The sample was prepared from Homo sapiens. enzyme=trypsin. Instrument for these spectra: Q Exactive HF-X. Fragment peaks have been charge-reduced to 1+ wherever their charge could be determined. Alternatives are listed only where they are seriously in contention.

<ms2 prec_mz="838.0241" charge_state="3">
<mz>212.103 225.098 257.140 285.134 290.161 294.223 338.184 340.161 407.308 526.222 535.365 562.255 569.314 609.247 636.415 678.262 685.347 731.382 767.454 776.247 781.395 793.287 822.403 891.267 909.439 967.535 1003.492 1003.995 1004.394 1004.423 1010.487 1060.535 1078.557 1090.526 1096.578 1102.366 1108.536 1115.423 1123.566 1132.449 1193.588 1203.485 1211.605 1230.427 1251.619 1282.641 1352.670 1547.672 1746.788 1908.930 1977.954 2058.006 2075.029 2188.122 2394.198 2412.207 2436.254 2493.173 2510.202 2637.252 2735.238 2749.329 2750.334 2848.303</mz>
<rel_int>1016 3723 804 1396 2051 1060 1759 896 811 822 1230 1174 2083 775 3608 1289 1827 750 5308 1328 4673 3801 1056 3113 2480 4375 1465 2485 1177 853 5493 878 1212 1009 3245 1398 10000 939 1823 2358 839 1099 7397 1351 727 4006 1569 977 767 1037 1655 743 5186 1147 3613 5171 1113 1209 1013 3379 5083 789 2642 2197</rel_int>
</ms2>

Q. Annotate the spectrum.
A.
| m/z | ion |
|---|---|
| 294.223 | y2 |
| 340.161 | int. PNQ |
| 407.308 | y3 |
| 535.365 | y4 |
| 609.247 | int. PHMQD |
| 636.415 | y5 |
| 678.262 | b6-H3PO4 |
| 767.454 | y6 |
| 776.247 | b6 |
| 891.267 | b7 |
| 967.535 | y8 |
| 1004.394 | b9-H3PO4 |
| 1096.578 | y9 |
| 1102.366 | b9 |
| 1132.449 | b10-H3PO4 |
| 1193.588 | y10-H2O |
| 1203.485 | b11-H3PO4 |
| 1211.605 | y10 |
| 1230.427 | b10 |
| 1282.641 | y11 |

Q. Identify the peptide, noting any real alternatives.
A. DS(+79.97)PHMQDPNQADEEAMTQIIR(+6.02) (near certain)

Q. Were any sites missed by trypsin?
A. None were missed.

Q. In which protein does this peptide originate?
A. Nuclear transcription factor Y subunit alpha (NFYA, P23511), residues 325 to 345.